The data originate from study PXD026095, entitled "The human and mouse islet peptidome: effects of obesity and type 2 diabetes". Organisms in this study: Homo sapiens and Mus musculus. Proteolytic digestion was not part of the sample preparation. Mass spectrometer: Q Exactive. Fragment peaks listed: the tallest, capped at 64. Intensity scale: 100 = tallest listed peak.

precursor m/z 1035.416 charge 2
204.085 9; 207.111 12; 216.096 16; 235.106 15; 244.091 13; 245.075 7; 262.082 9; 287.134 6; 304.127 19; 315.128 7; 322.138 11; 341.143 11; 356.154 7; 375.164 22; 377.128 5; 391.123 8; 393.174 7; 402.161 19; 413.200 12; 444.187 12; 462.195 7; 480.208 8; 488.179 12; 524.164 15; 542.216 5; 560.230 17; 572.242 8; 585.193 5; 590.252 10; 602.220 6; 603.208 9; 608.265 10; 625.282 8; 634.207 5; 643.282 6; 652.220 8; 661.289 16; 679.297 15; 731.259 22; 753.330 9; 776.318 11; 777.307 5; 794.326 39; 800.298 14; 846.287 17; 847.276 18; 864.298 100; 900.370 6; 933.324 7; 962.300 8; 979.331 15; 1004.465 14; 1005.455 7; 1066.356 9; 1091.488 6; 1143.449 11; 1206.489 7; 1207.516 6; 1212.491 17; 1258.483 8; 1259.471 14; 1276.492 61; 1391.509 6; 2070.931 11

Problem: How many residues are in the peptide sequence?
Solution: Its length is 19 residues.

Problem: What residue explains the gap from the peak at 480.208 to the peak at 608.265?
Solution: It works out to 128.057, which fits glutamine (Q) (residue mass 128.059).

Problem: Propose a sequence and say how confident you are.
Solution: SFSASQADPLSDPDQM(+15.99)NED
Estimated probability: 99%
Runners-up: none close

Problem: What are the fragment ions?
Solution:
a2: 207.111
int SQ: 216.096
b2: 235.106
int DQ: 244.091
y2-H2O: 245.075
int M(+15.99)N: 262.082
int ASQ: 287.134
b3-H2O: 304.127
int QAD: 315.128
b3: 322.138
int PDQ: 341.143
b4-H2O: 375.164
y3: 377.128
int DQM(+15.99): 391.123
b4: 393.174
int SQAD: 402.161
int DPLS: 413.200
b5-H2O: 462.195
b5: 480.208
int PDQM(+15.99): 488.179
y4: 524.164
b6-H2O: 590.252
int PDQM(+15.99)N: 602.220
b6: 608.265
int PLSDPD: 625.282
y5-H2O: 634.207
y5: 652.220
b7-H2O: 661.289
b7: 679.297
int PDQM(+15.99)NE: 731.259
b8-H2O: 776.318
b8-NH3: 777.307
b8: 794.326
y7-CH4SO: 800.298
y7-H2O: 846.287
y7-NH3: 847.276
y7: 864.298
y8-NH3: 962.300
y8: 979.331
b10: 1004.465
y9: 1066.356
b11: 1091.488
y11-CH4SO: 1212.491
y11-H2O: 1258.483
y11-NH3: 1259.471
y11: 1276.492
y12: 1391.509

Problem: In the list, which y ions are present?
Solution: y3, y4, y5, y7, y8, y9, y11 and y12.

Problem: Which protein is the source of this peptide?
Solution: Pro-glucagon (GCG, P01275, Homo sapiens), residues 32 to 50.

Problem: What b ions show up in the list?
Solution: b2, b3, b4, b5, b6, b7, b8, b10 and b11.

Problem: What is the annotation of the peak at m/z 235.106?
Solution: m/z 235.106 is assigned as b2, that is, the first 2 residues (SF), charge 1+.